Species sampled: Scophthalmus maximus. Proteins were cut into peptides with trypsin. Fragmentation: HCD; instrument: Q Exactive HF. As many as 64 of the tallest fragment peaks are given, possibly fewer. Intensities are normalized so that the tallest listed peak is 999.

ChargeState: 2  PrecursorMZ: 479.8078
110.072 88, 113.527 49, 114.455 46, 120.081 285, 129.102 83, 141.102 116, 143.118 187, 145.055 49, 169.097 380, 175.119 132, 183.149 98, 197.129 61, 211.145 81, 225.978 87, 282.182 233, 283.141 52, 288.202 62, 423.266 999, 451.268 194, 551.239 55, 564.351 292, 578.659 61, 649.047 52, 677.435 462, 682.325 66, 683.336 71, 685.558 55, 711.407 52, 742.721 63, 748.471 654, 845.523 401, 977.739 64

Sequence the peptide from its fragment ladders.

Precursor m/z = 479.8078, charge = 2+, neutral mass = 957.601 Da.

Reading from the C-terminal end, the y series starts at water plus a proton (19.018):
y1 175.119: +156.101 = R
y2 288.202: +113.083 = L/I
y3 451.268: +163.066 = Y
y4 564.351: +113.083 = L/I
y5 677.435: +113.084 = L/I
y6 748.471: +71.036 = A
y7 845.523: +97.052 = P
From the last y ion up to MH+: 113.09 = L/I

We read the b series from the N-terminus, starting from a proton (1.007):
b2 211.145: +210.138 = possibly L/I + P (order not shown)
b3 282.182: +71.037 = A

So the match is IPALLYLR, and its mass works out to 957.601 Da. These steps cannot tell L from I.

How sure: 99%
Peaks accounted for: 175.119 y1, 288.202 y2, 451.268 y3, 564.351 y4, 677.435 y5, 748.471 y6, 845.523 y7, 423.266 y7^2+, 211.145 b2, 282.182 b3, 183.149 a2, 141.102 internal-PA-28, 169.097 internal-PA